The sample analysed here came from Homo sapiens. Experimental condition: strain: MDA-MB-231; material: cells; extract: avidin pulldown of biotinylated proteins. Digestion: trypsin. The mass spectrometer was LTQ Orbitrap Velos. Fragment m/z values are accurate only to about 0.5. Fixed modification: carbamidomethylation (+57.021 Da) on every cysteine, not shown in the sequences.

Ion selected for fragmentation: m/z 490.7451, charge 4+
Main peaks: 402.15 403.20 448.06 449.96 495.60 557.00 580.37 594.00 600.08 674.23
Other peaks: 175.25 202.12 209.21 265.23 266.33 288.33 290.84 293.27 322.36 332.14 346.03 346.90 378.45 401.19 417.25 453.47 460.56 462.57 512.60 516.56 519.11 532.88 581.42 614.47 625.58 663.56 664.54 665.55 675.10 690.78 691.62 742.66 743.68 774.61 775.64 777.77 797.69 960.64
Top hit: YELAHPPEEWKYELR
Assignment confidence: confident, 99%
Elemental formula: C92H130N22O26
Error: -0.7 ppm
Bond coverage: 12 of 14
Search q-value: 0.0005
Organism: Homo sapiens
Neutral mass: 1958.951 Da
Interpreted peaks: 175.25: y1, 288.33: y2, 417.25: y3, 580.37: y4, 290.84: y4++, 448.06: y6++, 512.60: y7++, 625.58: y9++, 674.23: y10++, 449.96: y10+++, 742.66: y11++, 495.60: y11+++, 519.11: y12+++, 557.00: y13+++, 600.08: y14+++, 293.27: b2, 614.47: b5, 594.00: y14-H2O+++, 265.23: a2, 378.45: a3, 581.42: y4 iso1